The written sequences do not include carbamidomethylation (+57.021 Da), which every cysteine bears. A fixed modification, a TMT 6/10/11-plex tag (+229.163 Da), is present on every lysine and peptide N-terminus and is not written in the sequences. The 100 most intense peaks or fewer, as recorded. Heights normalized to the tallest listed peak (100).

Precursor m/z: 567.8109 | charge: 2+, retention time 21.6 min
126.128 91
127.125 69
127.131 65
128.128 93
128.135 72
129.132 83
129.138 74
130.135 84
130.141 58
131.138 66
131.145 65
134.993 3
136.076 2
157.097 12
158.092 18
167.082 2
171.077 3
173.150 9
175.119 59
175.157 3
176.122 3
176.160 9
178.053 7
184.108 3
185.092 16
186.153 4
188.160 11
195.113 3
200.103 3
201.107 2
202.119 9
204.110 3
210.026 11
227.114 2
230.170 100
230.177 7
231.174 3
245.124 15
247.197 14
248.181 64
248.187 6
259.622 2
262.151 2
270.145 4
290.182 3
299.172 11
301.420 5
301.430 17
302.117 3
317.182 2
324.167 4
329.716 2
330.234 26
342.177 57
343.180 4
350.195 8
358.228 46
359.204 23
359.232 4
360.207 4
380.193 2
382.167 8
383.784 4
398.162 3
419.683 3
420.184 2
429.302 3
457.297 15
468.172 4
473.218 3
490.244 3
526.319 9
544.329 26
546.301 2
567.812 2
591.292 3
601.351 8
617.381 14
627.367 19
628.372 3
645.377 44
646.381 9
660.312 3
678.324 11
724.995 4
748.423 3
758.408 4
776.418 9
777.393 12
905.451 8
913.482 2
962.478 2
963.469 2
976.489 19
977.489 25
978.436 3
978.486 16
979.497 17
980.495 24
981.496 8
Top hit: QVSTMPSR
Conf.: confident, 99%
Could also be: n/a
Monoisotopic mass: 1133.6066 Da; Bond coverage: 7 of 7; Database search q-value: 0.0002; Protein's organism: Mus musculus; Measured neutral mass: 1133.607 Da; Order not shown by the fragments: none
Fragment annotation: 175.119 [y1], 262.151 [y2], 359.204 [y3], 490.244 [y4], 591.292 [y5], 678.324 [y6], 777.393 [y7], 358.228 [b1], 457.297 [b2], 544.329 [b3], 645.377 [b4], 776.418 [b5], 158.092 [y1-17], 245.124 [y2-17], 342.177 [y3-17], 473.218 [y4-17], 660.312 [y6-18], 380.193 [y7-18^2+], 526.319 [b3-18], 627.367 [b4-18], 758.408 [b5-18], 330.234 [a1], 429.302 [a2], 617.381 [a4], 748.423 [a5], 567.812 [precursor^2+], 157.097 [internal PS-28], 167.082 [internal PS-18], 185.092 [internal PS], 230.170 [cleaved tag], 126.128 [reporter ion], 127.125 [reporter ion], 127.131 [reporter ion], 128.128 [reporter ion], 128.135 [reporter ion], 129.132 [reporter ion], 129.138 [reporter ion], 130.135 [reporter ion], 130.141 [reporter ion], 131.138 [reporter ion], 131.145 [reporter ion], 176.122 [y1 iso1], 231.174 [cleaved tag iso1], 343.180 [y3-17 iso1], 359.232 [b1 iso1], 360.207 [y3 iso1], 628.372 [b4-18 iso1], 646.381 [b4 iso1]

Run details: Species of origin: Mus musculus. The sample: run type: fraction series; material: hippocampus; time: 12 months of age; extract: RIPA-insoluble fraction (8 M urea, 2% SDS); tmt mix: wild type and N40K transgenic; fraction: 36. The protease here was trypsin. Precursors were fragmented using HCD; instrument: Q Exactive HF.